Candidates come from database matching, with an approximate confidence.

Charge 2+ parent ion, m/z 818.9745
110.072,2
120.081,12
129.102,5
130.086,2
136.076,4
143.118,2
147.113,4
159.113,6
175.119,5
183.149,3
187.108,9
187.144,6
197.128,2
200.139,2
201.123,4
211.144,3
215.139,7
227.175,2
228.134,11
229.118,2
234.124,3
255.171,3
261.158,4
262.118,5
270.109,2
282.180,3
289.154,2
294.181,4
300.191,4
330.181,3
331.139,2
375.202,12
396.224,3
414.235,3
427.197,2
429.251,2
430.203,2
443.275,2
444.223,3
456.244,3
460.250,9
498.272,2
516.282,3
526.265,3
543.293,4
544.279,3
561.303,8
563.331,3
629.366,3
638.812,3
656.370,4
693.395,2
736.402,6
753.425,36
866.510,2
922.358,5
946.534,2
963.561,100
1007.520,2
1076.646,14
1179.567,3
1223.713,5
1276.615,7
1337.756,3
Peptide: SVLNFLPLPPVPSTR
Match confidence: near certain, 99%
Other candidates: nothing close
PTMs: none | Precursor error: -0.2 ppm | Explained intensity: 74% | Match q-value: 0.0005 | Order taken from the database: S1-V2, P10-V11, P12-T14
Peak annotations: 120.081 (Imm-F), 159.113 (a2), 175.119 (y1), 183.149 (int LP-CO), 187.108 (b2), 197.128 (int PV), 200.139 (int LN-CO), 211.144 (int LP), 228.134 (int LN), 234.124 (int NF-CO), 261.158 (int FL), 262.118 (int NF), 282.180 (b3-H2O), 294.181 (int PPV), 300.191 (b3), 375.202 (int LNF), 396.224 (b4-H2O), 414.235 (b4), 460.250 (y4), 543.293 (b5-H2O), 544.279 (b5-NH3), 561.303 (b5), 656.370 (y6), 736.402 (y7-NH3), 753.425 (y7), 866.510 (y8), 946.534 (y9-NH3), 963.561 (y9), 1076.646 (y10), 1223.713 (y11), 1337.756 (y12)

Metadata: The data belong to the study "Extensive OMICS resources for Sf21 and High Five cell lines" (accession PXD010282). Species in the dataset: Spodoptera frugiperda and Trichoplusia ni. Recorded for this sample: strain: Sf21; material: cells; extract: tryptic peptides, high pH reversed-phase prefractionated; method: MaxQuant Andromeda peak list, HCD FTMS. Enzyme used for proteolysis: trypsin. These are deconvoluted peaks, so an ion of higher charge, the precursor included, can appear at its 1+ m/z.